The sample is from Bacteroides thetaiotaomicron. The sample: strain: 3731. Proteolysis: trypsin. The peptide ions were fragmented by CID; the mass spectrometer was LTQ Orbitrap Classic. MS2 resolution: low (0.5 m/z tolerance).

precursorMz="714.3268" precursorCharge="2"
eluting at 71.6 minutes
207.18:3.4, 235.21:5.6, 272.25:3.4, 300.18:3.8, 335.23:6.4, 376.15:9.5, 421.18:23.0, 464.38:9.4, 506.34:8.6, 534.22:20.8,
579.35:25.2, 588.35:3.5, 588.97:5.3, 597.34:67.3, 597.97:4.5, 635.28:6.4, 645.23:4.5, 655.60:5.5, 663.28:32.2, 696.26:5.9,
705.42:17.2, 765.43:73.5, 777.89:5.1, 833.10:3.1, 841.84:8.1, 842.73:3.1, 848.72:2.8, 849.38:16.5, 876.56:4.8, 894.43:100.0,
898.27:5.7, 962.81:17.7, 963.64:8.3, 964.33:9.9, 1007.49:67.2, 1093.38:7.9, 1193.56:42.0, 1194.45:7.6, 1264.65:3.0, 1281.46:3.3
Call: YAWLEWDETSK
Assignment confidence: firm
Also possible: -
Chemical formula: C67H90N14O21
Monoisotopic mass: 1426.6405 Da
Error: -1.0 ppm
Matched intensity: 85%
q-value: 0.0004
Source protein: Small ribosomal subunit protein uS4 (rpsD, Q8A4A1)
Protein positions: 163-173
Residues whose order the peaks leave open: T9-S10
Peak annotations: a2 (207.18), b2 (235.21), y3 (335.23), b3 (421.18), y4 (464.38), a4 (506.34), b4 (534.22), y5 (579.35), y9-H2O++ (588.35), y9++ (597.34), a5 (635.28), b5-H2O (645.23), b5 (663.28), p-H2O++ (705.42), y6 (765.43), b6 (849.38), y7-H2O (876.56), y7 (894.43), b7 (964.33), y8 (1007.49), b8 (1093.38), y9 (1193.56), y10 (1264.65), b10 (1281.46)